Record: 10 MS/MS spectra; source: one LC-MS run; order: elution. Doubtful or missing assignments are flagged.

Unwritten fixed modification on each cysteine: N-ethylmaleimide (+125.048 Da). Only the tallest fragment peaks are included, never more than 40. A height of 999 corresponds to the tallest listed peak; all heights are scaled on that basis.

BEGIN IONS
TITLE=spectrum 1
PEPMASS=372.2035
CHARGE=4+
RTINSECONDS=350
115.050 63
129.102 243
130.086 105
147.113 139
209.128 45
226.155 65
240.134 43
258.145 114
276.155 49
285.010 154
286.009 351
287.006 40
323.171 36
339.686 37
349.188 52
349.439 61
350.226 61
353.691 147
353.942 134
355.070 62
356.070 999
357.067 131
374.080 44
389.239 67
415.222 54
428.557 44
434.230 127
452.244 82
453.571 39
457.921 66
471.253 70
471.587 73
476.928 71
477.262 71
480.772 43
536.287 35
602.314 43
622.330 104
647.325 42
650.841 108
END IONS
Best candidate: KPNEKK(gg)EELEK
Confidence: toss-up, 45%
Other candidates: KPNEK(gg)KEELEK [toss-up, 40%]; K(gg)PNEKKEELEK [long shot, 10%]
Localization is not certain.
Fragment annotation (first sequence):
y1-H2O+: 129.102
y1-NH3+: 130.086
y1+: 147.113
b2-NH3+: 209.128
b2+: 226.155
y2-H2O+: 258.145
y2+: 276.155
b3-NH3+: 323.171
y3+: 389.239
y5+: 647.325

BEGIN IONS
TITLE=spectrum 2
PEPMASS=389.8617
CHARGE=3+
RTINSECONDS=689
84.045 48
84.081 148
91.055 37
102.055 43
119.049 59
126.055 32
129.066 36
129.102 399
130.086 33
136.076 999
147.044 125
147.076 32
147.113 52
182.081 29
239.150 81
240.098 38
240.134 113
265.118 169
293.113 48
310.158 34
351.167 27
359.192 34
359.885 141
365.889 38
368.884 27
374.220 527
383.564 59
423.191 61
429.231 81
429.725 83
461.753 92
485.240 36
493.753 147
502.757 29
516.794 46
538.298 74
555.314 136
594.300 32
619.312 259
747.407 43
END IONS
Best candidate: YEQKPVM(ox)EK
Confidence: near certain, 99%
Fragment annotation:
imm E-H2O: 84.045
imm K-NH3: 84.081
imm E: 102.055
y1-H2O+: 129.102
y1-NH3+: 130.086
imm Y: 136.076
y1+: 147.113
a2+: 265.118
b2+: 293.113
y5++: 310.158
y3-CH4SO+: 359.192
y3+: 423.191
y7-H2O++: 429.231
y7-NH3++: 429.725
y8-H2O++: 493.753
y8++: 502.757
y5-CH4SO+: 555.314
y5+: 619.312
y6+: 747.407

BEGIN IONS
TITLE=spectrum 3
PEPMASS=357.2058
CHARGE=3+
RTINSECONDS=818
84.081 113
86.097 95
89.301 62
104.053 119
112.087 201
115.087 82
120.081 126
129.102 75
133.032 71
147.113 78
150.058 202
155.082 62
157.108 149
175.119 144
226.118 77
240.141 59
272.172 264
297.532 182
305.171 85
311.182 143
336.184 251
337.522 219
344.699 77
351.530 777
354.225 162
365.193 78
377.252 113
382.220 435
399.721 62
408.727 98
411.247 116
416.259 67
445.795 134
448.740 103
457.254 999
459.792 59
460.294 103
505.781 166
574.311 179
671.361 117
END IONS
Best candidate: RPGAPYRPR
Confidence: near certain, 99%
Fragment annotation:
imm R-NH3: 112.087
PG internal: 155.082
y1-H2O+: 157.108
y1+: 175.119
PGA internal: 226.118
b5++: 240.141
y2+: 272.172
y8+++: 305.171
b3+: 311.182
y5-NH3++: 336.184
y5++: 344.699
parent-NH3+++: 351.530
a4+: 354.225
b4-NH3+: 365.193
b4+: 382.220
b7++: 399.721
y7++: 408.727
y3-NH3+: 411.247
y8-NH3++: 448.740
y8++: 457.254
y4-NH3+: 574.311
y5-NH3+: 671.361

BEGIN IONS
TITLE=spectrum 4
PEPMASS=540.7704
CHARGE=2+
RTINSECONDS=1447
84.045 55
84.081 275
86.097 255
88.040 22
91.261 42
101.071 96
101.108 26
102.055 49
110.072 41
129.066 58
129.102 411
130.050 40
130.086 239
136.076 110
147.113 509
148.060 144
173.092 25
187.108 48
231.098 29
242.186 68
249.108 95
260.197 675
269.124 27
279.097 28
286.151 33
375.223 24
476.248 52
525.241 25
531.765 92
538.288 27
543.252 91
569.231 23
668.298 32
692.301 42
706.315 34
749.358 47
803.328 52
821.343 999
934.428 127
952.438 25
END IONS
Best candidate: ERQEYDLK
Confidence: near certain, 99%
Fragment annotation:
imm E-H2O: 84.045
imm K-NH3: 84.081
imm L/I: 86.097
imm D: 88.040
imm Q: 101.071
imm K: 101.108
a1+: 102.055
y1-H2O+: 129.102
y1-NH3+: 130.086
imm Y: 136.076
y1+: 147.113
y2-H2O+: 242.186
y2+: 260.197
b2-NH3+: 269.124
YD internal: 279.097
b2+: 286.151
y3+: 375.223
y7++: 476.248
b4-H2O+: 525.241
parent-H2O++: 531.765
y4+: 538.288
b4+: 543.252
b5+: 706.315
b6-H2O+: 803.328
b6+: 821.343
b7+: 934.428

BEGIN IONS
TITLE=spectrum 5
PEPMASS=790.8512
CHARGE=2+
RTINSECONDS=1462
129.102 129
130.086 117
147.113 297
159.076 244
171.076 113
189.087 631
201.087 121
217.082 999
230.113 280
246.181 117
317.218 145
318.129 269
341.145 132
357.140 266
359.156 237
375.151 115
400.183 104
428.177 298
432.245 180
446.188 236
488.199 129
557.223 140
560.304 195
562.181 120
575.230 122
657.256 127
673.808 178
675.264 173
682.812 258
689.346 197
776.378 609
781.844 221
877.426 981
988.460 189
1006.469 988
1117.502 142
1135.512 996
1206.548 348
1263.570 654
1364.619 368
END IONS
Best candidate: SETGAEETSEQDAVK
Confidence: near certain, 99%
Fragment annotation:
y1-H2O+: 129.102
y1-NH3+: 130.086
y1+: 147.113
TG internal: 159.076
a2+: 189.087
AE internal: 201.087
b2+: 217.082
TGA internal: 230.113
y2+: 246.181
y3+: 317.218
b3+: 318.129
b4-H2O+: 357.140
ETGA internal: 359.156
b4+: 375.151
b5-H2O+: 428.177
y4+: 432.245
b5+: 446.188
b6-H2O+: 557.223
y5+: 560.304
b6+: 575.230
y13-H2O++: 673.808
y13++: 682.812
y6+: 689.346
y7+: 776.378
parent-H2O++: 781.844
y8+: 877.426
y9-H2O+: 988.460
y9+: 1006.469
y10-H2O+: 1117.502
y10+: 1135.512
y11+: 1206.548
y12+: 1263.570
y13+: 1364.619

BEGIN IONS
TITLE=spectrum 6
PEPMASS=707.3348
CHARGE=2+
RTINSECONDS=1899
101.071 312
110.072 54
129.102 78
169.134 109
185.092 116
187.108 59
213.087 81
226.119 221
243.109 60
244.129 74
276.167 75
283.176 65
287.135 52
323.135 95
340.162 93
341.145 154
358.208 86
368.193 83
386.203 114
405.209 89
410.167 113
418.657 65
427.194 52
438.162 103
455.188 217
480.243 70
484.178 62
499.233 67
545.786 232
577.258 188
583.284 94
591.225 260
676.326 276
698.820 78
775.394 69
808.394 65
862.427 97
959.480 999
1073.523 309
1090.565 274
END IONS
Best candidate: DPQNPSVVGDETR
Confidence: near certain, 99%
Fragment annotation:
imm Q: 101.071
a2+: 185.092
SV internal: 187.108
b2+: 213.087
PQ internal: 226.119
QN internal: 243.109
y2+: 276.167
b3-H2O+: 323.135
PQN internal: 340.162
b3+: 341.145
y3+: 405.209
a4+: 427.194
b4-NH3+: 438.162
b4+: 455.188
y9++: 480.243
y5+: 577.258
y6+: 676.326
parent-NH3++: 698.820
y7+: 775.394
y8+: 862.427
y9+: 959.480
y10+: 1073.523

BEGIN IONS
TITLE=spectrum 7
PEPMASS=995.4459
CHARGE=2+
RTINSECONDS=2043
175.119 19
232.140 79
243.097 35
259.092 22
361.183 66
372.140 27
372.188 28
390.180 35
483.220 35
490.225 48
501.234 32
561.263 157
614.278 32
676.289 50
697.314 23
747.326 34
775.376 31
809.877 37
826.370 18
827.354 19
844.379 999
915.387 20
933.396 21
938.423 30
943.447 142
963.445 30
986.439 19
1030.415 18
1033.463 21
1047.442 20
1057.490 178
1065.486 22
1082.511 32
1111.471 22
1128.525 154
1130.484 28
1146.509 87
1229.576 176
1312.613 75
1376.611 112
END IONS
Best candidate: (ac)-AEEK(gg)M(ox)TANVPADAEEGR
Confidence: near certain, 99%
Fragment annotation:
y1+: 175.119
y2+: 232.140
b2+: 243.097
EE internal: 259.092
y3+: 361.183
b3+: 372.140
EK(gg) internal: 372.188
K(gg)M(ox) internal: 390.180
y4+: 490.225
y5+: 561.263
b4+: 614.278
y6+: 676.289
b5-CH4SO+: 697.314
y7+: 747.326
y14++: 809.877
y8-H2O+: 826.370
y8-NH3+: 827.354
y8+: 844.379
b7-H2O+: 915.387
b7+: 933.396
y9+: 943.447
parent-CH4SO++: 963.445
parent-H2O++: 986.439
b8-NH3+: 1030.415
b8+: 1047.442
y10+: 1057.490
b9-CH4SO+: 1082.511
y11+: 1128.525
b9+: 1146.509
y12+: 1229.576
y13-CH4SO+: 1312.613
y13+: 1376.611

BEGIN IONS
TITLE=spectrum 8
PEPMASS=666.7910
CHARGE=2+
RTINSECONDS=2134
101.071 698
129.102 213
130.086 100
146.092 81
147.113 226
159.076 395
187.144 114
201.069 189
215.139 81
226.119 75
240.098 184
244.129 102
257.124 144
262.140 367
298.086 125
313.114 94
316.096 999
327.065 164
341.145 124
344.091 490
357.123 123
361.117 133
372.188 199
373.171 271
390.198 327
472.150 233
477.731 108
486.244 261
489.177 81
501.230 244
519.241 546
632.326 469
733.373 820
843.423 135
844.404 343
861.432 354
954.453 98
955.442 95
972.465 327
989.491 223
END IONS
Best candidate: DCQQTLEQDK
Confidence: near certain, 99%
Fragment annotation:
imm Q: 101.071
y1-H2O+: 129.102
y1-NH3+: 130.086
y1+: 147.113
TL-CO internal: 187.144
TL internal: 215.139
y2-H2O+: 244.129
QQ internal: 257.124
y2+: 262.140
a2+: 316.096
b2+: 344.091
CQ internal: 357.123
y3-H2O+: 372.188
y3-NH3+: 373.171
y3+: 390.198
b3+: 472.150
y8-H2O++: 486.244
y4-H2O+: 501.230
y4+: 519.241
y5+: 632.326
y6+: 733.373
y7-H2O+: 843.423
y7-NH3+: 844.404
y7+: 861.432
y8-NH3+: 972.465
y8+: 989.491

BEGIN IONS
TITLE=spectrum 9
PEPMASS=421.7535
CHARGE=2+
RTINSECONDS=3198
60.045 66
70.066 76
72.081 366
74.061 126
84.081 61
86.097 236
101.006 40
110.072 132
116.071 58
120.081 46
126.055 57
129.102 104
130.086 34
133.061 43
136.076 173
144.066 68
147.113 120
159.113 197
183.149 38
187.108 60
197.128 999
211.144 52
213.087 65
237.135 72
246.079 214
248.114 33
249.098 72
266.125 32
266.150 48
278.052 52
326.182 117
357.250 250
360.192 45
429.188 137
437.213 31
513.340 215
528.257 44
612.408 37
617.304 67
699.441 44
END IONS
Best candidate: (ac)-TSVGVPIK
Confidence: near certain, 99%
Fragment annotation:
imm S: 60.045
imm P: 70.066
imm V: 72.081
imm T: 74.061
imm K-NH3: 84.081
imm L/I: 86.097
a1+: 116.071
y1-H2O+: 129.102
y1-NH3+: 130.086
b1+: 144.066
y1+: 147.113
b2-H2O+: 213.087
y3+: 357.250
y5+: 513.340
y6+: 612.408
y7+: 699.441

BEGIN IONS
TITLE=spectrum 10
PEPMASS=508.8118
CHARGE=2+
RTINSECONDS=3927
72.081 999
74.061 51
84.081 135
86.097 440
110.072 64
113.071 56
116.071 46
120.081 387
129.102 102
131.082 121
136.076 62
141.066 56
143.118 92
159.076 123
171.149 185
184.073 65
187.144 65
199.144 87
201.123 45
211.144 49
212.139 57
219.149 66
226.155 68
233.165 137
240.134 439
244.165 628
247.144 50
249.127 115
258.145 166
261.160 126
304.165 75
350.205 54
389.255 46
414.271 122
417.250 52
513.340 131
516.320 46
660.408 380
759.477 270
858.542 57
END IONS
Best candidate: GTVVFVGLPK
Confidence: near certain, 99%
Fragment annotation:
imm V: 72.081
imm T: 74.061
imm K-NH3: 84.081
imm L/I: 86.097
imm F: 120.081
y1-H2O+: 129.102
a2+: 131.082
b2-H2O+: 141.066
b2+: 159.076
VV-CO internal: 171.149
VV internal: 199.144
TV internal: 201.123
LP internal: 211.144
VF-CO internal: 219.149
y2-H2O+: 226.155
b3-H2O+: 240.134
y2+: 244.165
VF internal: 247.144
b3+: 258.145
FVG internal: 304.165
y4+: 414.271
FVGL internal: 417.250
y5+: 513.340
y6+: 660.408
y7+: 759.477
y8+: 858.542

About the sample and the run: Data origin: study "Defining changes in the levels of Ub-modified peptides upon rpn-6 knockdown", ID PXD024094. The sample is from Caenorhabditis elegans. Recorded for this sample: material: whole worms; genotype: wild type; time: day 5 of adulthood; extract: diGly (K-ε-GG) peptide enrichment; treatment: vector RNAi (control). Peptides were produced with trypsin as the protease. Run on Q Exactive HF, fragmented with HCD.